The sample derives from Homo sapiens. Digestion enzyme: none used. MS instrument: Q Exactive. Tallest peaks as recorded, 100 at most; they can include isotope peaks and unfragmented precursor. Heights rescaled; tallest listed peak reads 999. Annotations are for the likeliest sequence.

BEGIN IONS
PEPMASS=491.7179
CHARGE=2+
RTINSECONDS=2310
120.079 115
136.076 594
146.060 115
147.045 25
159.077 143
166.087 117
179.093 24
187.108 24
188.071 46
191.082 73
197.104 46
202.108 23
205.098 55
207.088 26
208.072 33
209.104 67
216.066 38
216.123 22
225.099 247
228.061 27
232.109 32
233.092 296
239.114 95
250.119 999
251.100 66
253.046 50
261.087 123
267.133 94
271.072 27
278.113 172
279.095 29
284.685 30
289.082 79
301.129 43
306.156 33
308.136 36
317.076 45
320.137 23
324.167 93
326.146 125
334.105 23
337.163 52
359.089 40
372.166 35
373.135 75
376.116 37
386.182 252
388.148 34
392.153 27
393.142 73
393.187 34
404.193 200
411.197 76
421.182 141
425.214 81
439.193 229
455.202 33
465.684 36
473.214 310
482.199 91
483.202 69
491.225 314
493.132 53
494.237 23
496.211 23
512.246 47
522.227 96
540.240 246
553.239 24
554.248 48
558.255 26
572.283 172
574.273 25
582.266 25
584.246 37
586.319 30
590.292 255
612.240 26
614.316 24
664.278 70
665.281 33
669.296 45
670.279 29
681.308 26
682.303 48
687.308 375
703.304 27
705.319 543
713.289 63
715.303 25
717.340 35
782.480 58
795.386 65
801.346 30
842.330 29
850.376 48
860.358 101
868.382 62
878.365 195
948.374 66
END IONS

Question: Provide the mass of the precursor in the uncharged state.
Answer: With 1.00728 as the proton mass, (m/z − 1.00728) × 2 = 981.421 Da.

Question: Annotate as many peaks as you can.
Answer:
  166.087 y1
  267.133 y2
  404.193 y3
  590.292 y5
  705.319 y6
  868.382 y7
  278.113 b2
  393.142 b3
  386.182 y3-H2O
  473.214 y4-H2O
  572.283 y5-H2O
  687.308 y6-H2O
  850.376 y7-H2O
  261.087 b2-NH3
  376.116 b3-NH3
  250.119 a2
  187.108 int(VS)
  197.104 int(SH-CO)
  207.088 int(SH-H2O)
  225.099 int(SH)
  239.114 int(HT)
  251.100 int(YD-CO)
  279.095 int(YD)
  306.156 int(VSH-H2O)
  308.136 int(SHT-H2O)
  324.167 int(VSH)
  326.146 int(SHT)
  425.214 int(VSHT)
  439.193 int(DVSH)
  120.079 Imm-F
  136.076 Imm-Y

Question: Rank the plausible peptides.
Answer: NYDVSHTF [very high, 99%]